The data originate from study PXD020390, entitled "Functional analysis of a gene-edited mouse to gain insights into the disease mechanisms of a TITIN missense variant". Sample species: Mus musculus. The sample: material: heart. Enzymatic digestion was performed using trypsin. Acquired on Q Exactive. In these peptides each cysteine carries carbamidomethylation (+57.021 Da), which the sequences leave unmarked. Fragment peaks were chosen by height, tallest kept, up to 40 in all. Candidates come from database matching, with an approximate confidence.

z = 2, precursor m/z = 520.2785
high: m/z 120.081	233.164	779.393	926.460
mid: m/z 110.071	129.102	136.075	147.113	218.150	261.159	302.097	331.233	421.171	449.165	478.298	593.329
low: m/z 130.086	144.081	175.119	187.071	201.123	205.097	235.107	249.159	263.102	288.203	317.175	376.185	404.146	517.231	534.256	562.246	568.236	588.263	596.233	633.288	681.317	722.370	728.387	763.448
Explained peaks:
147.113 y1
218.150 y2
331.233 y3
478.298 y4
593.329 y5
722.370 y6
779.393 y7
926.460 y8
261.159 b2
562.246 b5
129.102 y1-H2O
130.086 y1-NH3
201.123 y2-NH3
233.164 a2
534.256 a5
187.071 internal GE
205.097 internal FG
235.107 internal DF-CO
263.102 internal DF
302.097 internal GED
376.185 internal DFI
449.165 internal FGED
120.081 Imm-F
Proposed sequence: IFGEDFIAK
Confidence: almost certain, 99%
PTMs: none
Chemical formula: C50H74N10O14
Calculated monoisotopic mass: 1038.5386 Da
Error: +3.7 ppm
Residues whose order the peaks leave open: none